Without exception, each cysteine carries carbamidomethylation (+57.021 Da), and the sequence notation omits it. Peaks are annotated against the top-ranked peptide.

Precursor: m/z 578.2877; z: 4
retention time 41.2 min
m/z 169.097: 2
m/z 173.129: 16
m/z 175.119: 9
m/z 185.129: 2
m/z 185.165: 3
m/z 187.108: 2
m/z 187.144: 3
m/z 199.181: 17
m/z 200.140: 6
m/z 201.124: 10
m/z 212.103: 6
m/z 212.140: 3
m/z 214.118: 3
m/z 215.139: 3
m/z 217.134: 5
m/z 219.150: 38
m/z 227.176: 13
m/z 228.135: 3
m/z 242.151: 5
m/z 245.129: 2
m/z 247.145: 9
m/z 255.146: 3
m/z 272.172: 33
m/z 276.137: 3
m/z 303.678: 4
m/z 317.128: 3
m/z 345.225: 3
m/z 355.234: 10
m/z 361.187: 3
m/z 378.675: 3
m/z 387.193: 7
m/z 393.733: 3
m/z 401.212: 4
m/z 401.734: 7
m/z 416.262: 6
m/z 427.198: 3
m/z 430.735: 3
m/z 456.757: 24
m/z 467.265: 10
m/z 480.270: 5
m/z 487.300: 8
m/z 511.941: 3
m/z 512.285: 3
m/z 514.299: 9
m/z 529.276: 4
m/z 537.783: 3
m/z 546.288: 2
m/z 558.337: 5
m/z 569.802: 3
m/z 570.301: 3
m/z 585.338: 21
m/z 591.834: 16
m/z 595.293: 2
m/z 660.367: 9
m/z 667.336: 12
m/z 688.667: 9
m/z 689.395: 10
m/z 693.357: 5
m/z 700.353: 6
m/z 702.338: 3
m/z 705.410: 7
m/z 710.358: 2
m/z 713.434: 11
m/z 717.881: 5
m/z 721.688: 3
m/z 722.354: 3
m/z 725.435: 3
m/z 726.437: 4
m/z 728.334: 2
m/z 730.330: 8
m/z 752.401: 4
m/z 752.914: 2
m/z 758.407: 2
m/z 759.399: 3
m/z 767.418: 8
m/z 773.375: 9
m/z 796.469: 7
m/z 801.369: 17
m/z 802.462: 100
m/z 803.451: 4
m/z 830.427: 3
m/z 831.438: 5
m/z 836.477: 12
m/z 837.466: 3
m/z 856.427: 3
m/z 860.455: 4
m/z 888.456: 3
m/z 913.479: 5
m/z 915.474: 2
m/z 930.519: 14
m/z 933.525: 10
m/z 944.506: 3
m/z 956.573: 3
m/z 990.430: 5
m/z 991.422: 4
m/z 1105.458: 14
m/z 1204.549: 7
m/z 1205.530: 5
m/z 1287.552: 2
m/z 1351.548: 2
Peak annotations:
- 175.119: y1
- 272.172: y2
- 401.212: y3
- 514.299: y4
- 585.338: y5
- 713.434: y6
- 860.455: y7
- 430.735: y7(2+)
- 480.270: y8(2+)
- 537.783: y9(2+)
- 595.293: y10(2+)
- 688.667: y17(3+)
- 721.688: y18(3+)
- 247.145: b2
- 361.187: b3
- 255.146: y2-NH3
- 796.469: y7-CH4SO
- 529.276: y9-NH3(2+)
- 219.150: a2
Sequence: FVNIDRDNFDDVM[Oxidation]KAIEPR [0.99]
PTMs: oxidation on M13
Chemical formula: C100H156N28O33S
Mass error: +4.6 ppm
Bond coverage: 13 of 18
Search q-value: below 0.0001
Precursor neutral mass: 2309.122 Da
Residues whose order the peaks leave open: I4-F9

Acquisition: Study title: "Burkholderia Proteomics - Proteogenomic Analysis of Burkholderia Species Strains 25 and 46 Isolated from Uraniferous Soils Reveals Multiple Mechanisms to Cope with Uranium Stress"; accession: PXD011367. Species sampled: Burkholderia sp. H5.7(2011). The sample: strain: SRS-46; genome: SAMN08567954; material: cells; treatment: uranyl nitrate; dose: 1000 µM uranium; time: 1 day; medium: 4 M medium with 0.04% yeast extract. Proteolytic enzyme: trypsin. The peptides were measured on Q Exactive.